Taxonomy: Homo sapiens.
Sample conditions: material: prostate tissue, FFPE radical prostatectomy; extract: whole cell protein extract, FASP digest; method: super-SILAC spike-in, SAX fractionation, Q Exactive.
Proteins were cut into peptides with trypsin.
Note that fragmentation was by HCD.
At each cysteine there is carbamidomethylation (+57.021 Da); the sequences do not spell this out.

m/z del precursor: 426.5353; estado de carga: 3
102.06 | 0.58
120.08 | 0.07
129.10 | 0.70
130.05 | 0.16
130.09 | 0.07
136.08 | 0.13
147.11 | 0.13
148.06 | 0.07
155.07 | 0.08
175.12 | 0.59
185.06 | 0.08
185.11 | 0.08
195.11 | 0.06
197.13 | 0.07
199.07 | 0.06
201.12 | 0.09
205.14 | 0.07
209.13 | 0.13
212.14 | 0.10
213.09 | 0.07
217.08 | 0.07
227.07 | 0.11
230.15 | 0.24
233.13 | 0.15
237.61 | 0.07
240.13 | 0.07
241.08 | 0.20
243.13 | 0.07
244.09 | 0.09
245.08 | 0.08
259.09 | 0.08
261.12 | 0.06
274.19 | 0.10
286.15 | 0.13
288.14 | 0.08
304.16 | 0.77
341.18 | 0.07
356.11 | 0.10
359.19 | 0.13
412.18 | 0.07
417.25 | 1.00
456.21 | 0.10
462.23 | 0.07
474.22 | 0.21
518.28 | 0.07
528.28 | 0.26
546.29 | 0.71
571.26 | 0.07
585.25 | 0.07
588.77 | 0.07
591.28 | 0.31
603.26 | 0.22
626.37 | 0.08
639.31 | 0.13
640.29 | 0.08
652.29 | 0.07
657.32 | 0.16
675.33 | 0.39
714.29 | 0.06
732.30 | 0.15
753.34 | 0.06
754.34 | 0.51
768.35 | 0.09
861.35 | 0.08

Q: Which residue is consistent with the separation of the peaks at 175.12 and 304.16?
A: Gap 129.04: glutamate (E), residue mass 129.04.

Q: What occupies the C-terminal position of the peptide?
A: Arginine, R.

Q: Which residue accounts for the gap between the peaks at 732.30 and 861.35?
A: A residue mass of 129.04, that of glutamate (E), matches the observed gap of 129.05.

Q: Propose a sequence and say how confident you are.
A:
1. TKEN[+0.9840]EEELER (firm)

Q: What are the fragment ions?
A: 102.06 [imm. E]; 175.12 [y1]; 209.13 [y3^2]; 212.14 [b2-18]; 217.08 [int. EN[+0.9840]-28]; 227.07 [int. EN[+0.9840]-18]; 230.15 [b2]; 237.61 [b4^2]; 241.08 [int. EE-18]; 243.13 [int. EL]; 245.08 [int. EN[+0.9840]]; 259.09 [int. EE]; 286.15 [y2-18]; 304.16 [y2]; 341.18 [b3-18]; 359.19 [b3]; 417.25 [y3]; 456.21 [b4-18]; 474.22 [b4]; 528.28 [y4-18]; 546.29 [y4]; 585.25 [b5-18]; 603.26 [b5]; 657.32 [y5-18]; 675.33 [y5]; 714.29 [b6-18]; 732.30 [b6]; 861.35 [b7]